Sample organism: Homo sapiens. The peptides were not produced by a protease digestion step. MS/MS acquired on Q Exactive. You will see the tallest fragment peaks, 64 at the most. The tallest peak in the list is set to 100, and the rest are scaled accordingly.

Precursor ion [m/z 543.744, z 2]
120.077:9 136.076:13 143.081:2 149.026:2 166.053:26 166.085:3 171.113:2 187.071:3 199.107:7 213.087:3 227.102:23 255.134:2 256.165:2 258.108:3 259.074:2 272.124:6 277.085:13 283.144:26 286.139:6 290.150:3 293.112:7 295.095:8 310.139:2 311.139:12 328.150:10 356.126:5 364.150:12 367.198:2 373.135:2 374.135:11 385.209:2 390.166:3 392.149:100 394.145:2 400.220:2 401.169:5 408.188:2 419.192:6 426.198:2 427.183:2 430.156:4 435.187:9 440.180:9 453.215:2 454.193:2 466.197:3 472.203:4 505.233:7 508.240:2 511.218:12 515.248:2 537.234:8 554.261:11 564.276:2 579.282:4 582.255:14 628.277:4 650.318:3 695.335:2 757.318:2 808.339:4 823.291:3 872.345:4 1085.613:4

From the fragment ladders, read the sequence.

The neutral mass of the precursor (m/z 543.744, 2+) is 1085.473 Da.

Beginning at water plus a proton (19.018), read the y ions from the C-terminus:
y1 166.053: +147.035 = M(+15.99)
y2 295.095: +129.042 = E
y3 392.149: +97.054 = P
y4 505.233: +113.084 = L/I
Step from the last y ion to MH+: 581.25 = a stretch that the mass alone does not identify

The b ladder begins at 1.007 (a proton) and is read from the N-terminus:
b2 311.139: +310.132 = a gap (could be F + Y, in either order)
b3 440.180: +129.041 = E
b4 511.218: +71.038 = A
b5 582.255: +71.037 = A
b6 695.335: +113.080 = L/I
From the last b ion up to MH+ less water: 373.14 = a stretch that the mass alone does not identify

These singly charged ions give only part of the sequence: <310.132>EAALPEM[+15.9949]. L stands for leucine or isoleucine, which have the same mass.

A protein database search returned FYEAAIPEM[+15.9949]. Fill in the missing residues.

FY accounts for the 310.132 gap (calc. 310.132).
Peptide mass: 1085.474 Da (calculated).

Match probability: 99%
Identified fragments:
392.149 → y3
166.053 → y1
283.144 → a2
227.102 → internal-PE
582.255 → b5
277.085 → y2-H2O
136.076 → Imm-Y
364.150 → internal-YEA
311.139 → b2
511.218 → b4
374.135 → y3-H2O
554.261 → a5
328.150 → y3-CH4SO
435.187 → internal-YEAA
440.180 → b3
295.095 → y2
505.233 → y4
199.107 → internal-PE-CO
293.112 → internal-YE
272.124 → internal-EAA
385.209 → internal-EAAI
695.335 → b6
256.165 → internal-AAI
143.081 → internal-AA